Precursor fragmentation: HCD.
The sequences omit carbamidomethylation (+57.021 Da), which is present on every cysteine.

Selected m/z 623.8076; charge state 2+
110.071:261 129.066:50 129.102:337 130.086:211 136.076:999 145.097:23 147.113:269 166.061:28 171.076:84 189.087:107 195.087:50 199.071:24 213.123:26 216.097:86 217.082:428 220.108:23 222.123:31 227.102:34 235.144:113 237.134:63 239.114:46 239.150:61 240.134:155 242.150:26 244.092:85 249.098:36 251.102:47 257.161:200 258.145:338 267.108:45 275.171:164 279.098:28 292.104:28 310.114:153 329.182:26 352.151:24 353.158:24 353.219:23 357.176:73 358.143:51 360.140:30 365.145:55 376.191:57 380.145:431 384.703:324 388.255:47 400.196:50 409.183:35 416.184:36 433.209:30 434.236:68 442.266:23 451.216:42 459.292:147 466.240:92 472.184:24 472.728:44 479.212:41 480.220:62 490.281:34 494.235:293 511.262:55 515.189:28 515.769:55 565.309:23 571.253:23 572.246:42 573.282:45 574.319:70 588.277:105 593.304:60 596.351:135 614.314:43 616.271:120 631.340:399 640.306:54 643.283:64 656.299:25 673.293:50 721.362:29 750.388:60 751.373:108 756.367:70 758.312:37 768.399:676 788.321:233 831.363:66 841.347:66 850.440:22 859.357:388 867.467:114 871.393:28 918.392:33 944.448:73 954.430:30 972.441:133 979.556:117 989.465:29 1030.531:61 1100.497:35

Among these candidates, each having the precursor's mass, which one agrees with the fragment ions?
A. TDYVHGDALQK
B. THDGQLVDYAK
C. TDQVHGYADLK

The peptide is TDYVHGDALQK (A). How many b and y ions match? 22 for A, 6 for B and 6 for C.

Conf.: 99%
Peak assignments:
* 147.113 = y(1)+
* 275.171 = y(2)+
* 388.255 = y(3)+
* 459.292 = y(4)+
* 574.319 = y(5)+
* 631.340 = y(6)+
* 768.399 = y(7)+
* 384.703 = y(7)++
* 867.467 = y(8)+
* 434.236 = y(8)++
* 1030.531 = y(9)+
* 515.769 = y(9)++
* 573.282 = y(10)++
* 217.082 = b(2)+
* 380.145 = b(3)+
* 479.212 = b(4)+
* 616.271 = b(5)+
* 673.293 = b(6)+
* 788.321 = b(7)+
* 859.357 = b(8)+
* 972.441 = b(9)+
* 1100.497 = b(10)+
* 129.102 = y(1)-H2O+
* 130.086 = y(1)-NH3+
* 257.161 = y(2)-H2O+
* 258.145 = y(2)-NH3+
* 442.266 = y(4)-NH3+
* 614.314 = y(6)-NH3+
* 750.388 = y(7)-H2O+
* 751.373 = y(7)-NH3+
* 376.191 = y(7)-NH3++
* 850.440 = y(8)-NH3+
* 199.071 = b(2)-H2O+
* 841.347 = b(8)-H2O+
* 954.430 = b(9)-H2O+
* 189.087 = a(2)+
* 352.151 = a(3)+
* 451.216 = a(4)+
* 588.277 = a(5)+
* 831.363 = a(8)+
* 944.448 = a(9)+
* 195.087 = int HG
* 237.134 = int VH
* 242.150 = int LQ
* 244.092 = int GDA
* 251.102 = int DY-CO
* 279.098 = int DY
* 310.114 = int HGD
* 357.176 = int GDAL
* 400.196 = int YVH
* 409.183 = int VHGD
* 110.071 = H immonium
* 136.076 = Y immonium